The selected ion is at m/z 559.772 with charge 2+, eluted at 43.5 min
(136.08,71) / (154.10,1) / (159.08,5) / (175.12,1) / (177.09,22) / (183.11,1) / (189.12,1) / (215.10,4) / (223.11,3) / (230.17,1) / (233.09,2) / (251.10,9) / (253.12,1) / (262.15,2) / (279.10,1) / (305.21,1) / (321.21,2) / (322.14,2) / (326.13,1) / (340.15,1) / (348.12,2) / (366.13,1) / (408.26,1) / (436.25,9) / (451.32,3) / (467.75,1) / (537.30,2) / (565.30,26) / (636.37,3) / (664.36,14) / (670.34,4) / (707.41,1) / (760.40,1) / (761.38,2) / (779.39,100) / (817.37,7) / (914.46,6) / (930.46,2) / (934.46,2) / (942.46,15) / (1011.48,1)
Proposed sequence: (tmtpro)-MEVDYSA
Probability: 0.95
Mods: a TMTpro tag on the N-terminus
Theoretical neutral mass: 1117.5286 Da
Intensity explained: 90%
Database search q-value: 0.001
Protein: 26S proteasome non-ATPase regulatory subunit 12 (Psmd12, Q9D8W5)
Location: 16-22
Organism: Mus musculus
Residues the ladder does not order: S6-A7
Annotation: 177.09 = y2+ | 340.15 = y3+ | 436.25 = b1+ | 565.30 = b2+ | 664.36 = b3+ | 779.39 = b4+ | 942.46 = b5+ | 159.08 = y2-H2O+ | 322.14 = y3-H2O+ | 761.38 = b4-H2O+ | 1011.48 = b6-H2O+ | 408.26 = a1+ | 537.30 = a2+ | 636.37 = a3+ | 914.46 = a5+ | 215.10 = int VD | 223.11 = int YS-CO | 233.09 = int YS-H2O | 251.10 = int YS | 279.10 = int DY | 348.12 = int DYS-H2O | 366.13 = int DYS | 136.08 = imm. Y | 305.21 = intact tag

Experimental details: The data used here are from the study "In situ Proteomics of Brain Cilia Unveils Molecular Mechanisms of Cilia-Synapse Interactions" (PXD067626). Biological source: Mus musculus. Experimental condition: extract: streptavidin-enriched biotinylated proteins; fraction: fraction 2. Peptides were produced with trypsin as the protease. How were the ions fragmented? By HCD.